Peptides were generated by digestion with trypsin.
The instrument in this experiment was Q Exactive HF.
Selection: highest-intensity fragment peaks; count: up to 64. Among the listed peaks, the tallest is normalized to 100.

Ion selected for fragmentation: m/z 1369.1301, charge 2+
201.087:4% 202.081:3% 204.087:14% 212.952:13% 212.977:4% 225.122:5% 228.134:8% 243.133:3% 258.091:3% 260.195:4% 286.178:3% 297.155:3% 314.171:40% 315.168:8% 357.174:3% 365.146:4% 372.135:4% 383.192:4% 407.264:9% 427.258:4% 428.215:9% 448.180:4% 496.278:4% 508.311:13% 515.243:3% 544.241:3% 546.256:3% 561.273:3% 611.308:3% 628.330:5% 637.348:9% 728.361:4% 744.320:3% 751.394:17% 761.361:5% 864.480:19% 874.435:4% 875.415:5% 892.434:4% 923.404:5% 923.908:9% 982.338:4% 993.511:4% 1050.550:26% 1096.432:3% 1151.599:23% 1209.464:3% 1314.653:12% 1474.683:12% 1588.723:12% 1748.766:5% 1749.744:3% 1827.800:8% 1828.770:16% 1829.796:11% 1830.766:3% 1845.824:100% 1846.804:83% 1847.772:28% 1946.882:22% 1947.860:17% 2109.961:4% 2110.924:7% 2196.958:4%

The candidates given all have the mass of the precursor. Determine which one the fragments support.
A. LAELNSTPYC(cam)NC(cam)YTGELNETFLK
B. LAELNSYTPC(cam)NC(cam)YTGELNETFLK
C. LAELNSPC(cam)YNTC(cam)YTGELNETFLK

It's B: LAELNSYTPC(cam)NC(cam)YTGELNETFLK. Matched b and y ions stand at 18 for A, 22 for B and 16 for C.

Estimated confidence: 99%
Peak assignments:
201.087  internal AE
202.081  internal NS
225.122  internal EL-H2O
228.134  internal LN
243.133  internal EL
258.091  internal PC(cam)
260.195  y2
286.178  a3
297.155  internal LNS-H2O
314.171  b3
315.168  internal LNS
357.174  internal ELN
365.146  internal NSY
372.135  internal PC(cam)N
407.264  y3
427.258  b4
428.215  internal AELN
508.311  y4
611.308  b6-NH3
628.330  b6
637.348  y5
751.394  y6
864.480  y7
874.435  b8-H2O
875.415  b8-NH3
892.434  b8
923.404  y15^2
923.908  y15^2 isotope
993.511  y8
1050.550  y9
1151.599  y10
1314.653  y11
1474.683  y12
1588.723  y13
1748.766  y14
1827.800  y15-H2O
1828.770  y15-NH3
1845.824  y15
1946.882  y16
2109.961  y17
2196.958  y18